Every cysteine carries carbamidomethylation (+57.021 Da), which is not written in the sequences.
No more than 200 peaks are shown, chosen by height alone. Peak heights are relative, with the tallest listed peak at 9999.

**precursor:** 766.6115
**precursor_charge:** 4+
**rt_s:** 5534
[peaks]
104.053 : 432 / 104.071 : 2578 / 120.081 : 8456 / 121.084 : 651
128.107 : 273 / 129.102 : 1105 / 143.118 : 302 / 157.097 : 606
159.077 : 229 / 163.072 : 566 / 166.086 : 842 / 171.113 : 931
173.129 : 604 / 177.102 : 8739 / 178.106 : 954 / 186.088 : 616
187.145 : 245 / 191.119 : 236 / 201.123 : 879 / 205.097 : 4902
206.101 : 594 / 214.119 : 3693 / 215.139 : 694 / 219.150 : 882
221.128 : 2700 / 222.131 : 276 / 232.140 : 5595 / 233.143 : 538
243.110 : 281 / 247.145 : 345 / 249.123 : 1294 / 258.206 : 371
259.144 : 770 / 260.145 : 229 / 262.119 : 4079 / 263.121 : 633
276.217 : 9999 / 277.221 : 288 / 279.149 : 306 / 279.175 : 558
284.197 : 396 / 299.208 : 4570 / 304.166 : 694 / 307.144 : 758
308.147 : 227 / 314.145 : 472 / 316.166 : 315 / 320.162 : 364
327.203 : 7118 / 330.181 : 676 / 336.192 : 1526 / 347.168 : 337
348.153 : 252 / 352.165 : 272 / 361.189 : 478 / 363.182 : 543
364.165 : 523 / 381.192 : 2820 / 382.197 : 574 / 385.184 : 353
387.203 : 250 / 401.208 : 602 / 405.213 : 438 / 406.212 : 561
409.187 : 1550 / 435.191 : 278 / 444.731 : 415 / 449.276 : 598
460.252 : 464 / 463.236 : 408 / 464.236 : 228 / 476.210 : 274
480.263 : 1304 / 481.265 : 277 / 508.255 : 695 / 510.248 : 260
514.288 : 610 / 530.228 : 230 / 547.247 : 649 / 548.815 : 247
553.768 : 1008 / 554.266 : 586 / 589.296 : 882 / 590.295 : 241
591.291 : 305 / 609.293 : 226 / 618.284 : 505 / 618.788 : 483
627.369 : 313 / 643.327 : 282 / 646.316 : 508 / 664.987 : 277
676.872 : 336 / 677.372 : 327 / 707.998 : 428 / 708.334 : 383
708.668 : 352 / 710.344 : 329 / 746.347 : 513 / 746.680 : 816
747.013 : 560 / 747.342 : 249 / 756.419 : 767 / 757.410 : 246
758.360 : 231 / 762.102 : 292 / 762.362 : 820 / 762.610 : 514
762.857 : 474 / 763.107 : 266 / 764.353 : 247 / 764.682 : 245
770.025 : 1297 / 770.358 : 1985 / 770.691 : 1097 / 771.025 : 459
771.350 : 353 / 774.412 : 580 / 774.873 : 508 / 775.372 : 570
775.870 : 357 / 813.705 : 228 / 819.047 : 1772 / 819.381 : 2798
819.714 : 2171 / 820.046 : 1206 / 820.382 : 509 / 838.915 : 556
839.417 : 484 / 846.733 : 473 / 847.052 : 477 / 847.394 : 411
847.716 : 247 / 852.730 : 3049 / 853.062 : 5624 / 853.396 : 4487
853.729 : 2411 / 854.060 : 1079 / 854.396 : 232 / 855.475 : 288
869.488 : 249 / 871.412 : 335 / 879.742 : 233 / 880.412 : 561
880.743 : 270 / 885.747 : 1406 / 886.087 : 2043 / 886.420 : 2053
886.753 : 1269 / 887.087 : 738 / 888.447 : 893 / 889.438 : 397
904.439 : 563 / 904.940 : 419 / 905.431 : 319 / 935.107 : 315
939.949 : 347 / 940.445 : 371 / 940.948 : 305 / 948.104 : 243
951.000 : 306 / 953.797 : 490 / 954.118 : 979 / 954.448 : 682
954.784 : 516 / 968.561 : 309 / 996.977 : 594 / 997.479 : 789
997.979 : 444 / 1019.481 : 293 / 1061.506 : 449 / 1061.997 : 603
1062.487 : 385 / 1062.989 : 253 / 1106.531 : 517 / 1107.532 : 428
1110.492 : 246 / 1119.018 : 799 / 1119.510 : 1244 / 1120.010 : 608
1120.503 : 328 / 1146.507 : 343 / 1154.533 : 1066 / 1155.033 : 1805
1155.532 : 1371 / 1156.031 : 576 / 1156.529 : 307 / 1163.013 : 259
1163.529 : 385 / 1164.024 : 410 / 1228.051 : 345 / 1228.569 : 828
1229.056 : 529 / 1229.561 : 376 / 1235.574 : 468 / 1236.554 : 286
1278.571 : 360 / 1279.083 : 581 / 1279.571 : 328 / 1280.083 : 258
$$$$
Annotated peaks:
232.140 → y2 +GR
347.168 → y3 +D
460.252 → y4 +L
589.296 → y5 +E
774.412 → y7 +GK
888.447 → y8 +N
444.731 → y8++
1019.481 → y9 +M
510.248 → y9++
1106.531 → y10 +S
553.768 → y10++
1235.574 → y11 +E
618.284 → y11++
710.344 → y13++ +AI
774.873 → y14++ +E
838.915 → y15++ +K
904.439 → y16++ +M
939.949 → y17++ +A
996.977 → y18++ +N
664.987 → y18+++
1061.506 → y19++ +E
707.998 → y19+++
1119.018 → y20++ +D
746.347 → y20+++
1154.533 → y21++ +A
770.025 → y21+++
1228.051 → y22++ +F
819.047 → y22+++
1278.571 → y23++ +T
852.730 → y23+++
885.747 → y24+++ +V
953.797 → y26+++ +GF
205.097 → b2 +GF
262.119 → b3 +G
409.187 → b4 +F
508.255 → b5 +V
609.293 → b6 +T
758.360 → b14++
1110.492 → y20-NH3++
591.291 → b6-H2O
1229.056 → b23-H2O++
177.102 → a2
381.192 → a4
480.263 → a5
762.102 → p-H2O++++
762.362 → p-NH3++++
173.129 → internal-VT-CO
186.088 → internal-NA
201.123 → internal-VT
219.150 → internal-FV-CO
221.128 → internal-TF-CO
247.145 → internal-FV
249.123 → internal-TF
260.145 → internal-MK
304.166 → internal-GFV
320.162 → internal-TFA
352.165 → internal-FGF
405.213 → internal-GFVT
435.191 → internal-TFAD
104.053 → immonium M
120.081 → immonium F
121.084 → immonium F 13C
178.106 → a2 13C
206.101 → b2 13C
222.131 → internal-TF-CO 13C
233.143 → y2 13C
263.121 → b3 13C
382.197 → a4 13C
481.265 → a5 13C
554.266 → y10++ 13C
590.295 → y5 13C
618.788 → y11++ 13C
708.334 → y19+++ 13C
708.668 → y19+++ 13C2
746.680 → y20+++ 13C
747.013 → y20+++ 13C2
747.342 → y20+++ 13C3
762.610 → p-NH3++++ 13C
762.857 → p-NH3++++ 13C2
763.107 → p-NH3++++ 13C3
770.358 → y21+++ 13C
770.691 → y21+++ 13C2
771.025 → y21+++ 13C3
775.372 → y14++ 13C
775.870 → y14++ 13C2
819.381 → y22+++ 13C
819.714 → y22+++ 13C2
820.046 → y22+++ 13C3
839.417 → y15++ 13C
853.062 → y23+++ 13C
853.396 → y23+++ 13C2
853.729 → y23+++ 13C3
886.087 → y24+++ 13C
886.420 → y24+++ 13C2
886.753 → y24+++ 13C3
904.940 → y16++ 13C
940.445 → y17++ 13C
940.948 → y17++ 13C2
997.479 → y18++ 13C
997.979 → y18++ 13C2
1107.532 → y10 13C
1119.510 → y20++ 13C
1120.010 → y20++ 13C2
1120.503 → y20++ 13C3
1155.033 → y21++ 13C
1155.532 → y21++ 13C2
1156.031 → y21++ 13C3
1229.561 → b23-H2O++ 13C
1279.083 → y23++ 13C
What it could be:
- GFGFVTFADENAMKEAIESMNGKELDGR | 99%
PTMs: none | Chemical formula: C132H203N35O45S2 | Calculated mass: 3062.4114 Da | Mass error: +1.8 ppm | Explained intensity: 65% | From protein: RRM domain-containing protein (AXG93_2415s1390, A0A176VUT7) | Position in protein: 87-114 | Taxon: Marchantia polymorpha | Order taken from the database: G1-F2, A16-I17, G22-K23, G27-R28

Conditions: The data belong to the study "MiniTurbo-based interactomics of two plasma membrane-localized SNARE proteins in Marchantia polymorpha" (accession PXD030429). Sample species: Marchantia polymorpha. Protease for the digest: trypsin. Note that the data were acquired on Q Exactive with HCD fragmentation.